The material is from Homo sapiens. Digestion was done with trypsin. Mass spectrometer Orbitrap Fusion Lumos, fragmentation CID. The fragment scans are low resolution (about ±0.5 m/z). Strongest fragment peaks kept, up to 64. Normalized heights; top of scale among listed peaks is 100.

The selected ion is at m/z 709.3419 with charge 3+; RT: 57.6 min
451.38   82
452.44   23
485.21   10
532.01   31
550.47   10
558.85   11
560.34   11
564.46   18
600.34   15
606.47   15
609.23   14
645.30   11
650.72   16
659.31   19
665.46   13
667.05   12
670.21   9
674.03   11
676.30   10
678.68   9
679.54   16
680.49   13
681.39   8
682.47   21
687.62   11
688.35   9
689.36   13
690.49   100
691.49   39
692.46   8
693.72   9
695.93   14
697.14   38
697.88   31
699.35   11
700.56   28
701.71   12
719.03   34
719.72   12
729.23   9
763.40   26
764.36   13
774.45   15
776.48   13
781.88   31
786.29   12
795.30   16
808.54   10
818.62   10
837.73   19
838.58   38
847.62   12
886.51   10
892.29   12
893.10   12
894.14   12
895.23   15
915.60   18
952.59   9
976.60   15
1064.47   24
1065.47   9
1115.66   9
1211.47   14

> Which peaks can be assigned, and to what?
| m/z | ion |
|---|---|
| 485.21 | y(3) |
| 532.01 | b(8)^2 |
| 600.34 | y(4) |
| 606.47 | y(9)^2 |
| 682.47 | b(11)^2 |
| 690.49 | b(5) |
| 691.49 | b(5) iso1 |
| 719.03 | y(11)^2 |
| 763.40 | y(5) |
| 764.36 | y(5) iso1 |
| 892.29 | y(6) |
| 895.23 | b(14)^2 |
| 915.60 | b(7) |
| 976.60 | b(15)^2 |
| 1064.47 | y(8) |
| 1065.47 | y(8) iso1 |
| 1211.47 | y(9) |

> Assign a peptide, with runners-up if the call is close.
{"(tmtpro)-ASGGLPQFGDEYDFYR": 0.99}